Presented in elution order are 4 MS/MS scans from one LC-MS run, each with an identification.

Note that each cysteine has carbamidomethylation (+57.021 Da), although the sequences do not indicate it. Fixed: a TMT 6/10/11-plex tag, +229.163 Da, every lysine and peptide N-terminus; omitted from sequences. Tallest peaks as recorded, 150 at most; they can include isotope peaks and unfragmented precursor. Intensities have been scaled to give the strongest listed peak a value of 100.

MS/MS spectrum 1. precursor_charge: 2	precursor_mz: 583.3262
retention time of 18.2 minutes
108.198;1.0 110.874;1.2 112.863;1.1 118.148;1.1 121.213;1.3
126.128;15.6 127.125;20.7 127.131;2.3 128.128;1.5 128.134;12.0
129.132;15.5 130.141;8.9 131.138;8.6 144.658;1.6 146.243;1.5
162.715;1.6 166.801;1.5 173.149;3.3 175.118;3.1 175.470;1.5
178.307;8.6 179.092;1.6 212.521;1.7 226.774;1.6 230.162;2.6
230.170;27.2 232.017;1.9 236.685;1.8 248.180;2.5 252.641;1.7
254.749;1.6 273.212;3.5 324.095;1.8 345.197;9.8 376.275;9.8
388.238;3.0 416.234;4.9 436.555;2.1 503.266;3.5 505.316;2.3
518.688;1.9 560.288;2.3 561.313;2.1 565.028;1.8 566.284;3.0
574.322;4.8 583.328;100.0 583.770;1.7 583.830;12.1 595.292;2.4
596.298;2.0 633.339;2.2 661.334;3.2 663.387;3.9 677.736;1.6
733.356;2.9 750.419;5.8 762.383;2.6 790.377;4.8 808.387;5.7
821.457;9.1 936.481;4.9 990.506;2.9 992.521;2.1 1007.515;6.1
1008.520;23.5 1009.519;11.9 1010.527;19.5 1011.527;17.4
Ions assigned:
y1 +K	376.275
y2 +E	505.316
y4 +GT	663.387
y5 +S	750.419
y6 +A	821.457
b1 +D	345.197
b2 +A	416.234
b3 +S	503.266
b4 +G	560.288
b5 +T	661.334
b6 +E	790.377
a2	388.238
a5	633.339
a6	762.383
p-H2O²⁺	574.322
p²⁺	583.328
intact tag	230.170
reporter ion	126.128
reporter ion	127.125
reporter ion	127.131
reporter ion	128.128
reporter ion	128.134
reporter ion	129.132
reporter ion	130.141
reporter ion	131.138
p²⁺ M+1	583.830
Peptide candidates:
1. DASGTEK, very strong
Modified residues: only the fixed ones | Formula: C43[13C]8H86N10[15N]2O18 | Explained intensity: 64% | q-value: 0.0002 | Specificity: one end was not made by the enzyme

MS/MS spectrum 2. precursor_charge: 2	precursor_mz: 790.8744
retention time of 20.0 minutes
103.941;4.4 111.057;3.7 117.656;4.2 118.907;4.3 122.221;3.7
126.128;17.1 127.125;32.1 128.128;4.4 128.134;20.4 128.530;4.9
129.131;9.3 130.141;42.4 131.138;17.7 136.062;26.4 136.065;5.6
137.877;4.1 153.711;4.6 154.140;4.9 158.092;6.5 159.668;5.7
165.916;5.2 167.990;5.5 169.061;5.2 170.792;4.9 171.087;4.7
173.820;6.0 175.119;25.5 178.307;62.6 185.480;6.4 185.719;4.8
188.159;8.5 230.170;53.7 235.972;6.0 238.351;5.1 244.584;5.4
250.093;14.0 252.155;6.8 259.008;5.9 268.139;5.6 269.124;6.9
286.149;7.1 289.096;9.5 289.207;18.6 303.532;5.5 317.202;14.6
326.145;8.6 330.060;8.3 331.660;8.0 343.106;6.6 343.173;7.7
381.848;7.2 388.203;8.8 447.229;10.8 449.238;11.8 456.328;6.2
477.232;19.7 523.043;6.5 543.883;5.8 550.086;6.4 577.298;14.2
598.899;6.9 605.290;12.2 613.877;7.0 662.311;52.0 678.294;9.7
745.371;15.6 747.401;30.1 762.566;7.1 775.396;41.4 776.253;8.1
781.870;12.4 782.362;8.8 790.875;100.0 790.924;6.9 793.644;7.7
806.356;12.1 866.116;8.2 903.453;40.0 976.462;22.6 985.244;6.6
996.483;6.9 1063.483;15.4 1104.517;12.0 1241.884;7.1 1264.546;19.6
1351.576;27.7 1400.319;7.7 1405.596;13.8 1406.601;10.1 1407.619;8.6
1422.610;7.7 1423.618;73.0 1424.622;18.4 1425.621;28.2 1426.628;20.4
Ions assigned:
y1 +R	175.119
y4 +SGQ	447.229
y6 +CA	678.294
y7 +Q	806.356
y9 +GI	976.462
y10 +Q	1104.517
y11 +C	1264.546
b1 +S	317.202
b2 +C	477.232
b3 +Q	605.290
b4 +G	662.311
b5 +I	775.396
b6 +Q	903.453
b7 +C	1063.483
y1-NH3	158.092
y2-NH3	286.149
y3-NH3	343.173
a1	289.207
a2	449.238
a3	577.298
a5	747.401
p-H2O²⁺	781.870
p-NH3²⁺	782.362
p²⁺	790.875
intact tag	230.170
reporter ion	126.128
reporter ion	127.125
reporter ion	128.128
reporter ion	128.134
reporter ion	129.131
reporter ion	130.141
reporter ion	131.138
Peptide candidates:
1. SCQGIQCASGQR, very strong
Modified residues: only the fixed ones | Formula: C58[13C]4H106N21[15N]O22S2 | Explained intensity: 53% | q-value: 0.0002 | Specificity: one end was not made by the enzyme

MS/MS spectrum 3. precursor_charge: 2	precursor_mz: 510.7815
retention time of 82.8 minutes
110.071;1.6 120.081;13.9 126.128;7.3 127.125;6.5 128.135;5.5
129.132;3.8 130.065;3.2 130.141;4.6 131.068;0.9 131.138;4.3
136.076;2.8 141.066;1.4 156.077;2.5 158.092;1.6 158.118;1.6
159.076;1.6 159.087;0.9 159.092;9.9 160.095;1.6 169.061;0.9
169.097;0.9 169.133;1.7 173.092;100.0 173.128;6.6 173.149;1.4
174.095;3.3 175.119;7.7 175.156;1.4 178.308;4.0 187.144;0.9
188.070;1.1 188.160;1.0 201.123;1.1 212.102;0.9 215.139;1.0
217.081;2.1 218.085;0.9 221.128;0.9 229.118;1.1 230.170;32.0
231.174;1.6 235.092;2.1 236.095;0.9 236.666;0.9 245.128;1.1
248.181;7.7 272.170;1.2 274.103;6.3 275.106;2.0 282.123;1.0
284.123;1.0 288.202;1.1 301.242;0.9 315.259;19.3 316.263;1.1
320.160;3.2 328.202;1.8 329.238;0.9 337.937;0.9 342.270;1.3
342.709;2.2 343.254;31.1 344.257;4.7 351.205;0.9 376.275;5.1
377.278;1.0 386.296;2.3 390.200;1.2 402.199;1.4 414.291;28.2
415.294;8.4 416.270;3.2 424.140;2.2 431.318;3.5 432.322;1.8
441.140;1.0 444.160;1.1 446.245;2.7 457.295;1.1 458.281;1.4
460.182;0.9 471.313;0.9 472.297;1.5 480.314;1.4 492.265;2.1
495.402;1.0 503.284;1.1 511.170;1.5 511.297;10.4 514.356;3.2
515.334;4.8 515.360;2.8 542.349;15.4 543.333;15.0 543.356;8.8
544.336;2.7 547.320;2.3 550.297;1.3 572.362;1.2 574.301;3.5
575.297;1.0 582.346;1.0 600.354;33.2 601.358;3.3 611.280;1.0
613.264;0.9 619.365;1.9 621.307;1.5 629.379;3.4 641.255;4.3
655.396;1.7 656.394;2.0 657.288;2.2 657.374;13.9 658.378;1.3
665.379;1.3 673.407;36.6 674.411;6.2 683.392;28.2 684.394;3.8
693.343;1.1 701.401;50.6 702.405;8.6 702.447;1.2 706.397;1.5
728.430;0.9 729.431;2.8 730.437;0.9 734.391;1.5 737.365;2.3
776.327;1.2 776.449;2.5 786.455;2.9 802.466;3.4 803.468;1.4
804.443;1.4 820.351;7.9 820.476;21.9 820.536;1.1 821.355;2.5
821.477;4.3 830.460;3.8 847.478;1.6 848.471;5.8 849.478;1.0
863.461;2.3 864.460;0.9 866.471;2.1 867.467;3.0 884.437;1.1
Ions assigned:
y2 +PG	173.092
y3 +F	320.160
b1 +I	343.254
b2 +A	414.291
b3 +E	543.333
b4 +G	600.354
b5 +T	701.401
b6 +F	848.471
b4-H2O	582.346
b5-H2O	683.392
b6-H2O	830.460
a1	315.259
a2	386.296
a3	515.334
a4	572.362
a5	673.407
a6	820.476
int(GT-H2O)	141.066
int(GT)	159.076
int(FP)	245.128
imm F	120.081
intact tag	230.170
reporter ion	126.128
reporter ion	127.125
reporter ion	128.135
reporter ion	129.132
reporter ion	130.141
reporter ion	131.138
y2 M+1	174.095
intact tag M+1	231.174
a1 M+1	316.263
b1 M+1	344.257
b2 M+1	415.294
b3 M+1	544.336
b4 M+1	601.358
a5 M+1	674.411
b5-H2O M+1	684.394
b5 M+1	702.405
a6 M+1	821.477
b6 M+1	849.478
Peptide candidates:
1. IAEGTFPG, strong
Modified residues: only the fixed ones | Formula: C44[13C]4H74N9[15N]O14 | Explained intensity: 66% | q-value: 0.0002 | Specificity: one end was not made by the enzyme

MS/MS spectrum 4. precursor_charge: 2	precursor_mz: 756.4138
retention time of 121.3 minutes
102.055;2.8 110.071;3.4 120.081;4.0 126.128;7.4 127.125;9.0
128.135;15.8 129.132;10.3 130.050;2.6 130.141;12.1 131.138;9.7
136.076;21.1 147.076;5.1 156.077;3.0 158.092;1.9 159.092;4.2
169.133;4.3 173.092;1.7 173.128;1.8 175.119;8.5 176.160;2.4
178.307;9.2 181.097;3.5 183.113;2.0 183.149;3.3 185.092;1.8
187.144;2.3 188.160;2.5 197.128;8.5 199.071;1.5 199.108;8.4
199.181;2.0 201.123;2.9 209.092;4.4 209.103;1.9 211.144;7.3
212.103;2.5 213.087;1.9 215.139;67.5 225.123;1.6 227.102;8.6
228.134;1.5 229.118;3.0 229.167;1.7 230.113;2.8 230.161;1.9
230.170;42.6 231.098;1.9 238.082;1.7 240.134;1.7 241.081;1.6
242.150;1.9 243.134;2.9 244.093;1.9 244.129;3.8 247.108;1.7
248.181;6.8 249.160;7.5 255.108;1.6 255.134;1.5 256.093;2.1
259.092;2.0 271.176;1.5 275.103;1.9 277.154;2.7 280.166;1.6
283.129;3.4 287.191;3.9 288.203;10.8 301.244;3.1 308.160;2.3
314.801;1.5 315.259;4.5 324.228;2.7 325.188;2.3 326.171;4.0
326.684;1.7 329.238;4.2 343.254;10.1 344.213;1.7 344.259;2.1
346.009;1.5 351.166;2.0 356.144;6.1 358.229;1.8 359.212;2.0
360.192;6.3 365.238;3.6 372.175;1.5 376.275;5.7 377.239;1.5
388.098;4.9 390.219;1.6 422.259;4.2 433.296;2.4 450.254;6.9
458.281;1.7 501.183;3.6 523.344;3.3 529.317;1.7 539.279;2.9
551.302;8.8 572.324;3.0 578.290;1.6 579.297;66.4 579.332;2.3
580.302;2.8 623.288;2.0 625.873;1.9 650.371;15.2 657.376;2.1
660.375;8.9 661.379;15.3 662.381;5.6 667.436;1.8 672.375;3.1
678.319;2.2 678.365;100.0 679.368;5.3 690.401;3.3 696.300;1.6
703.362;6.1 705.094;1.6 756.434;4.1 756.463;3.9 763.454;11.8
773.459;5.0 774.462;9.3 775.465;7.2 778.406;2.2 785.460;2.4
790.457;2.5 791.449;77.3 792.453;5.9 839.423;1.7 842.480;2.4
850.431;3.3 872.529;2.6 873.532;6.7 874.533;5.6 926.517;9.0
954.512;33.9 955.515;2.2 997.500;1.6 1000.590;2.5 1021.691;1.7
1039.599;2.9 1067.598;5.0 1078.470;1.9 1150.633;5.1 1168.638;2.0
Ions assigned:
y2 +PV	215.139
b1 +G	287.191
b2 +Y	450.254
b3 +E	579.297
b4 +V	678.365
b5 +I	791.449
b6 +Y	954.512
b7 +L	1067.598
b8 +T	1168.638
y2-H2O	197.128
y3-H2O	326.171
y6-H2O	703.362
b8-H2O	1150.633
a2	422.259
a3	551.302
a4	650.371
a5	763.454
a6	926.517
a7	1039.599
int(EP-CO)	199.108
int(EV-CO)	201.123
int(EP-H2O)	209.092
int(TE-H2O)	213.087
int(EP)	227.102
int(EV)	229.118
int(TE)	231.098
int(IY-CO)	249.160
int(IY)	277.154
imm E	102.055
imm Y	136.076
intact tag	230.170
reporter ion	126.128
reporter ion	127.125
reporter ion	128.135
reporter ion	129.132
reporter ion	130.141
reporter ion	131.138
b3 M+1	580.302
b4 M+1	679.368
b5 M+1	792.453
b6 M+1	955.515
Peptide candidates:
1. GYEVIYLTEPV, very strong
Modified residues: only the fixed ones | Formula: C69[13C]4H111N12[15N]O21 | Explained intensity: 64% | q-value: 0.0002 | Specificity: one end was not made by the enzyme

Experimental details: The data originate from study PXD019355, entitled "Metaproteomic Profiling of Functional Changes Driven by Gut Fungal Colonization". Sample organism: Mus musculus. Gnotobiotic mice were colonized with a bacterial consortium, a fungal consortium, both, or kept germ-free to study how gut fungi change the host proteome. Jejunal tissue was analysed with TMT 6-plex labelling, with several samples mixed in each run. The sample: material: jejunal tissue. Proteolysis: trypsin. Spectra were acquired by HCD fragmentation; the instrument was Orbitrap Fusion Lumos.